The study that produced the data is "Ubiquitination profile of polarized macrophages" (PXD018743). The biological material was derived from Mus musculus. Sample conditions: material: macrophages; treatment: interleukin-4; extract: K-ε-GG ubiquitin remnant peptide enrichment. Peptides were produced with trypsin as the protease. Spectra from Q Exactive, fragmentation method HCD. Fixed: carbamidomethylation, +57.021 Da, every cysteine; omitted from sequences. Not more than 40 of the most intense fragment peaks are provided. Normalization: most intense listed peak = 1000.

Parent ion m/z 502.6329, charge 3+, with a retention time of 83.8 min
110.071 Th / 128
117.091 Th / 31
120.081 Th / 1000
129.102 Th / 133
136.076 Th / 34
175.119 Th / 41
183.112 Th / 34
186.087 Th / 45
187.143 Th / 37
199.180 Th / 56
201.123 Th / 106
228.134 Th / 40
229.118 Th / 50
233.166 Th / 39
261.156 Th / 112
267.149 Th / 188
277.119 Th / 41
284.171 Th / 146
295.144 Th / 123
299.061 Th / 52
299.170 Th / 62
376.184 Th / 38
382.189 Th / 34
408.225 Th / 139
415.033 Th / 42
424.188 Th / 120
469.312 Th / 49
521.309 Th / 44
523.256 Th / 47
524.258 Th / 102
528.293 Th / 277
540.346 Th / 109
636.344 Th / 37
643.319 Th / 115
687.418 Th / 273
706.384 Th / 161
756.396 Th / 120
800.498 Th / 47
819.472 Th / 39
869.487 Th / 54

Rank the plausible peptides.
1. KLNLAFIANLFNK 99%

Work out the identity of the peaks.
120.08 immonium F, 687.42 b6, 706.38 y6, 408.23 y3, 129.10 y1-H2O, 261.16 y2, 540.35 b5, 299.17 NLA internal, 469.31 b4, 800.50 b7, 186.09 AN internal, 521.31 y4, 228.13 LN internal, 819.47 y7

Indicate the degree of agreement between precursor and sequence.
By calculation the m/z is 502.6328, which means an error of +0.2 ppm.

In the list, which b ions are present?
b4, b5, b6 and b7.

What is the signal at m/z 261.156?
The peak at m/z 261.156 belongs to y2, i.e. the last 2 residues (NK), charge 1+.

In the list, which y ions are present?
y2, y3, y4, y6 and y7.